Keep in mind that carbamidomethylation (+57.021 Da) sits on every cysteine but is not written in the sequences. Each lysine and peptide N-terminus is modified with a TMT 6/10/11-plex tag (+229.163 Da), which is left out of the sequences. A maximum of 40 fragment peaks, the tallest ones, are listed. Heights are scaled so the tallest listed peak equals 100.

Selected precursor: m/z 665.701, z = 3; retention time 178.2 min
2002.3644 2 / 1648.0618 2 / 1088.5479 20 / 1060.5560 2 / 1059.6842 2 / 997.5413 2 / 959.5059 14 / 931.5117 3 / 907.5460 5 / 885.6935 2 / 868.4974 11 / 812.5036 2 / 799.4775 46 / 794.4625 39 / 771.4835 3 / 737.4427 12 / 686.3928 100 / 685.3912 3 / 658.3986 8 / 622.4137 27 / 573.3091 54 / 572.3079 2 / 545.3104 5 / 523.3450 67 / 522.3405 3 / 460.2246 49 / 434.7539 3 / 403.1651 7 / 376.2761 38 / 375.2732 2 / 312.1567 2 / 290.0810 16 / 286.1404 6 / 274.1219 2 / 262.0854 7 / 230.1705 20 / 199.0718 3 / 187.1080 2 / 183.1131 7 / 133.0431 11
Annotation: imm(C(cam)) = 133.04, intact tag = 230.17, CE-CO internal = 262.09, IC internal = 274.12, IGD internal = 286.14, CE internal = 290.08, y1 = 376.28, ICE internal = 403.17, b2 = 460.22, y2 = 523.35, a3 = 545.31, b3 = 573.31, y3 = 622.41, a4 = 658.40, b4 = 686.39, y4 = 737.44, a5 = 771.48, y5 = 794.46, b5 = 799.48, y6 = 907.55, a6 = 931.51, b6 = 959.51, a7 = 1060.56, b7 = 1088.55
Top candidate: DDIIICEIGDVFK - firm, 99%
Modifications: only the fixed ones
Molecular formula: C84[13C]8H149N17[15N]2O27S
Share of listed intensity explained: 92%
Backbone bonds with an ion: 11 of 12
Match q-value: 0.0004
Organism: Homo sapiens
Measured neutral mass: 1994.081 Da
Order not fixed by the main ion series: D1-D2

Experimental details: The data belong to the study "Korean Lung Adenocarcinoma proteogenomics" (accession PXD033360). Sample from Homo sapiens. Protease used: trypsin. The instrument was Q Exactive, and the fragmentation method was HCD.